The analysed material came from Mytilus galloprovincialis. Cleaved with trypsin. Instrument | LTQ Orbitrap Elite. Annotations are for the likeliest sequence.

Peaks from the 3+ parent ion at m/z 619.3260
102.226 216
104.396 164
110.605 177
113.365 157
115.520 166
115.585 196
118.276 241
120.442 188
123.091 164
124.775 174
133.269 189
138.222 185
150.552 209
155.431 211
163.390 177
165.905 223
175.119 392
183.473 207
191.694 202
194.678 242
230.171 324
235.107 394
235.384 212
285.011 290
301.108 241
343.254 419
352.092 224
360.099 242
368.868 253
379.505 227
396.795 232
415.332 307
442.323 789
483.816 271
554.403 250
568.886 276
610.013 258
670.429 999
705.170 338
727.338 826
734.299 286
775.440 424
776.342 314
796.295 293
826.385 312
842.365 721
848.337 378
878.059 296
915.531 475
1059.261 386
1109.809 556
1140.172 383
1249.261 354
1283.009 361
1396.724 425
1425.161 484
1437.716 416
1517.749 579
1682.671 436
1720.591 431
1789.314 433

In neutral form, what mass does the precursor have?
The calculation (m/z − 1.00728) × 3 returns 1854.956 Da.

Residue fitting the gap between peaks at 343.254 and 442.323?
Observed 99.069, residue mass 99.068, matched to valine (V).

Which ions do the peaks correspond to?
{"670.429": "b4", "727.338": "y5", "442.323": "b2", "842.365": "y6", "915.531": "b7", "343.254": "b1", "175.119": "y1", "230.171": "intact tag"}

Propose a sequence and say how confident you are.
[TMT6plex]-IVLDSTGVDFEEFR (firm, 99%)

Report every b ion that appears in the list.
b1, b2, b4 and b7.

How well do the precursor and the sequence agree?
Error in ppm: -0.2 (calculated m/z 619.3262).

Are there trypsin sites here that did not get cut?
Missed cleavages: none.